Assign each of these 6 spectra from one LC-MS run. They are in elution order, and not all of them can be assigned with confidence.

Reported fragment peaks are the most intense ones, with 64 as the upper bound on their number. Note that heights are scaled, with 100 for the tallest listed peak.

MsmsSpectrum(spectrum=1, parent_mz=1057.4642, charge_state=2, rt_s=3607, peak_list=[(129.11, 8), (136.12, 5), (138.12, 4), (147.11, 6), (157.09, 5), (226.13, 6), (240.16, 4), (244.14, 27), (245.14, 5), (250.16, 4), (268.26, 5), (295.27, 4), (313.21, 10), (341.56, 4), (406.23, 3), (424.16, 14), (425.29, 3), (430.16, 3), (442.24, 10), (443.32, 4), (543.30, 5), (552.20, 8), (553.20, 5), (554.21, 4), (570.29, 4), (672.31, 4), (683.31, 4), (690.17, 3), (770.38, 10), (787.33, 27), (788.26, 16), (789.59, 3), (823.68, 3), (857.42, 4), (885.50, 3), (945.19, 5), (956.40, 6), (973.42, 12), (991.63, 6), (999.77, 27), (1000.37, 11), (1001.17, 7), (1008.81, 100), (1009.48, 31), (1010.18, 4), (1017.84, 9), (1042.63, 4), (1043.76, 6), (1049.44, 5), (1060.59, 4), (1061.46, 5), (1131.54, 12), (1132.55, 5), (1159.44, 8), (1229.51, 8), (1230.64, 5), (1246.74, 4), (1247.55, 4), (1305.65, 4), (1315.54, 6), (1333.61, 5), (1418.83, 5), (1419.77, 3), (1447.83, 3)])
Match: RANSNEDGESVSSIQES[+79.9663]PK [probable, 95%]
Explained intensity: 53%; Source protein: EH domain-containing and endocytosis protein 1 (EDE1, P34216); Residues: 1084-1102
Assignments: y1 147.11, y2 244.14, b5 543.30, b6 672.31, b7 787.33, b9 973.42, b11 1159.44, b13 1333.61, y2-H2O 226.13, y3-H3PO4 313.21, y4-H3PO4 442.24, y5-H3PO4 570.29, y6-H3PO4 683.31, y8-H3PO4 857.42, b13-H2O 1315.54, a11 1131.54, a13 1305.65, y7-H3PO4 or b7-NH3 770.38, b12-NH3 or y12-H3PO4 1229.51, prec-H3PO4^2 1008.81, y4-H3PO4 M+1 443.32, b7 M+1 788.26

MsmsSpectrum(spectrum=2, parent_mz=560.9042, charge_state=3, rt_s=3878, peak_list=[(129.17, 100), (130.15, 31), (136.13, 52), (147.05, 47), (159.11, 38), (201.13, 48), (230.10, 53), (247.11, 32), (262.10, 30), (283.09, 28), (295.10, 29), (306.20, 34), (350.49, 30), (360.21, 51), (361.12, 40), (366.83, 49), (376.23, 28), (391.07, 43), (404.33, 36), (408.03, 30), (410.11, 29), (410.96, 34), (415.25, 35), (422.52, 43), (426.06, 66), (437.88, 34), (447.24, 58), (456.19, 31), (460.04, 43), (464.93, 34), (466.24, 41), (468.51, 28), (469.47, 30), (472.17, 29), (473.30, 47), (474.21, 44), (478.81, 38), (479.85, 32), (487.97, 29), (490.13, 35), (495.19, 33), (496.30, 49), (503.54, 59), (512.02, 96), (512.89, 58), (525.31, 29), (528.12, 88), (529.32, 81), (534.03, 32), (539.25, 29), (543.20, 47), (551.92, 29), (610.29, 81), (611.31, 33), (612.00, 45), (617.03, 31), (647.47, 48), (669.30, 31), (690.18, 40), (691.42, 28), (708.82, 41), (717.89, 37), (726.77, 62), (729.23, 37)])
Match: MDNVSGEEEY[+79.9663]ATKK [likely, 70%]; alternatively MDNVS[+79.9663]GEEEYATKK [unlikely, 25%]
The site of the modification is ambiguous.
Source protein: DNA ligase 1 (CDC9, P04819); Residues: 71-84
Assignments, assuming the first: y1 147.05, y3 376.23, y4 447.24, y5 690.18, y6^2 410.11, y8^2 539.25, y12^2 717.89, b2 247.11, b4 460.04, b9^2 496.30

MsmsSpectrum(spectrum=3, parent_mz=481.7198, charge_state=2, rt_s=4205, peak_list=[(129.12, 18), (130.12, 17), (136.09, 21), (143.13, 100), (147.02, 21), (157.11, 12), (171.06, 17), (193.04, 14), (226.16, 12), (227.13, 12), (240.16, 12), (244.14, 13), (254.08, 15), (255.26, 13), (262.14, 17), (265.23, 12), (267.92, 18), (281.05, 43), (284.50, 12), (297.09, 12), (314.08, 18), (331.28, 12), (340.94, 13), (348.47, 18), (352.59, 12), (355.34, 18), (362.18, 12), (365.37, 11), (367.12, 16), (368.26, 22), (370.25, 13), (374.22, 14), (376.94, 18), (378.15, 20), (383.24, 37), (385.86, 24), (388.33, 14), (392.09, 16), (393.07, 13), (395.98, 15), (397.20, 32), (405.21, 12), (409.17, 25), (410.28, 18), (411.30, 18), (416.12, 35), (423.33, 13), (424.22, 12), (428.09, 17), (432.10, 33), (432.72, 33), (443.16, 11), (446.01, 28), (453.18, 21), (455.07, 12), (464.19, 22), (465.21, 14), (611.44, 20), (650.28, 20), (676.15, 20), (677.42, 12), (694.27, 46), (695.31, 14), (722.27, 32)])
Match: AVT[+79.9663]TTFDK [likely, 75%]; alternatively AVTT[+79.9663]TFDK [unlikely, 15%]
The site of the modification is ambiguous.
Source protein: 3-isopropylmalate dehydratase (LEU1, P07264); Residues: 767-774
Assignments, assuming the first: y1 147.02, y2 262.14, y3 409.17, y5 611.44, b2 171.06, b4 453.18, y1-H2O 129.12, y6-H3PO4 694.27, b3-H3PO4 254.08, a2 143.13, prec-H3PO4^2 432.72, y6-H3PO4 M+1 695.31

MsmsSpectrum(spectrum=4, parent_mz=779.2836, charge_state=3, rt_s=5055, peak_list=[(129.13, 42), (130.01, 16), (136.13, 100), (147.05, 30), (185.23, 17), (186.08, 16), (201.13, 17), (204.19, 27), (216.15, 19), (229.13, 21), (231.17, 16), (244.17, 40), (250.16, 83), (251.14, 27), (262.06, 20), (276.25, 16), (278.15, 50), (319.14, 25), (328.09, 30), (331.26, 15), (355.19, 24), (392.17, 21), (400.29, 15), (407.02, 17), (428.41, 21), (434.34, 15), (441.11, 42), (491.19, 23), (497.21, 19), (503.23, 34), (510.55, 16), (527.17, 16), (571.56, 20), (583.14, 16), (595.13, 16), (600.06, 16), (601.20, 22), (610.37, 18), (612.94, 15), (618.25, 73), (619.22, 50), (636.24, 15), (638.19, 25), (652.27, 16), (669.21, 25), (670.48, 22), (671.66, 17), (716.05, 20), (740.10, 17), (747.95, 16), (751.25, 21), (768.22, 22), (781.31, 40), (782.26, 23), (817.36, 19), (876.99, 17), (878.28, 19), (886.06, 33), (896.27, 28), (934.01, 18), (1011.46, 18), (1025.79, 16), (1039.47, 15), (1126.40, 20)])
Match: NYYNNVETNDDDYDS[+79.9663]DDGK [confident, 99%]
Explained intensity: 47%; Source protein: SIT4-associating protein SAP190 (SAP190, P36123); Residues: 843-861
Assignments: y1 147.05, y2 204.19, y3 319.14, y5 601.20, y6 716.05, y10^2 612.94, b2 278.15, b3 441.11, b5 669.21, b6 768.22, y1-H2O 129.13, y5-H3PO4 503.23, y5-H2O 583.14, y6-H3PO4 618.25, y7-H3PO4 781.31, y8-H3PO4 896.27, b6-NH3 751.25, a2 250.16, a4 527.17, imm Y 136.13, y7-H3PO4 M+1 782.26

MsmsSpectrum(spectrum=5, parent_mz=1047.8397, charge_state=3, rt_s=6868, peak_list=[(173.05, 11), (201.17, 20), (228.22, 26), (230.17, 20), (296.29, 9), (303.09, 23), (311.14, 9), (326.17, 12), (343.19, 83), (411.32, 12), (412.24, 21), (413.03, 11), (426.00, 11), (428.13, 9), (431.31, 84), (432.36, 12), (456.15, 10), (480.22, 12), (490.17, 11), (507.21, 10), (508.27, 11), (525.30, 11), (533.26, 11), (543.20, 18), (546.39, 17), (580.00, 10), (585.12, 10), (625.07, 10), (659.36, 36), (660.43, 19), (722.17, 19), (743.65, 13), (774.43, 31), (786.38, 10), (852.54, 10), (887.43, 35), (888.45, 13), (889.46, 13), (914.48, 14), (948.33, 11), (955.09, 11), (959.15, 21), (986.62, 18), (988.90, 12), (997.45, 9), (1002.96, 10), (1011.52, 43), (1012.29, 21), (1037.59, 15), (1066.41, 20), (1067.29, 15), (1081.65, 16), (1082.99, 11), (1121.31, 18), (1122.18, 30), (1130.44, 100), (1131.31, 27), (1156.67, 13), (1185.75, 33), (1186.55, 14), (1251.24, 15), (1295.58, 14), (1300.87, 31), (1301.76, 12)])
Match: LNDLSLEPAPS[+79.9663]HDEQDGSGLVIDIDQRK [possible, 50%]; alternatively LNDLSLEPAPSHDEQDGS[+79.9663]GLVIDIDQRK [possible, 50%]
The site of the modification is ambiguous.
Source protein: AMP deaminase (AMD1, P15274); Residues: 9-36
Assignments, assuming the first: y2 303.09, y3 431.31, y4 546.39, y5 659.36, y6 774.43, y7 887.43, y8 986.62, y10 1156.67, y12 1300.87, y20^2 1130.44, b2 228.22, b3 343.19, b4 456.15, b5 543.20, y23-H3PO4^2 1251.24, b3-NH3 326.17, b5-H2O 525.30, y9-H2O or y20-H3PO4^2 1081.65, y3 M+1 432.36, y5 M+1 660.43, y7 M+1 888.45, y12 M+1 1301.76

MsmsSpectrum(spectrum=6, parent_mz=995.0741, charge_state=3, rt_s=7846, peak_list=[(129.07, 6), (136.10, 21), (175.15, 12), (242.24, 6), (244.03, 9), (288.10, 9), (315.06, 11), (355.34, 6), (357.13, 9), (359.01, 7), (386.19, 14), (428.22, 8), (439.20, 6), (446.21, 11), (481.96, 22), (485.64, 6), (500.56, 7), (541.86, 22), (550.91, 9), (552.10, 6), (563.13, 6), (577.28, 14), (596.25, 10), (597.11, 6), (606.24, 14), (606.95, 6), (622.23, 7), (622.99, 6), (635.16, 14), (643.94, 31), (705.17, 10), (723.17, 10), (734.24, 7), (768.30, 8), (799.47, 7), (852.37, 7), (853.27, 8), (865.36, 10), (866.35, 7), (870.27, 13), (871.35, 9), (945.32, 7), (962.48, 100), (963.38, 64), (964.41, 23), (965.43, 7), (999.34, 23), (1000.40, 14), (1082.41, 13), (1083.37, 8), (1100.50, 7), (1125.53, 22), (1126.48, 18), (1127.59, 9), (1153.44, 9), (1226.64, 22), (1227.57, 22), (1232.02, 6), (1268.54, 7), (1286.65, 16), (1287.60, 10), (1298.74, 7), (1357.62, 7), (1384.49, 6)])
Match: [+42.0106]-S[+79.9663]DEEHTFETADAGSSATYPMQC[+57.0215]SALR [likely, 75%]; alternatively [+42.0106]-SDEEHT[+79.9663]FETADAGSSATYPMQC[+57.0215]SALR [unlikely, 20%]
The site of the modification is ambiguous.
Source protein: Eukaryotic translation initiation factor 5A-1 (HYP2, P23301); Residues: 2-27
Assignments, assuming the first: y1 175.15, y2 288.10, y4 446.21, y5 606.24, y6 734.24, y7 865.36, y8^2 481.96, y9 1125.53, y10 1226.64, y20^2 1082.41, b10^2 635.16, b11 1384.49, y4-H2O 428.22, b5-H3PO4 622.23, b8-H3PO4 999.34, b9-H3PO4 1100.50, b9-H3PO4^2 550.91, b11-H3PO4^2 643.94, b12-H3PO4 1357.62, b7-H3PO4 or b16-H2O^2 870.27, imm Y 136.10, b8-H3PO4 M+1 1000.40, y9 M+1 1126.48, y10 M+1 1227.57

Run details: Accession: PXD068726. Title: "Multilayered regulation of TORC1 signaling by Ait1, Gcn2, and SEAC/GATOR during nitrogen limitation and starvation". The sample comes from Saccharomyces cerevisiae. The proteins underwent trypsin digestion. Recorded on Orbitrap Fusion Lumos. Low-resolution MS/MS; allow 0.5 m/z on fragment masses.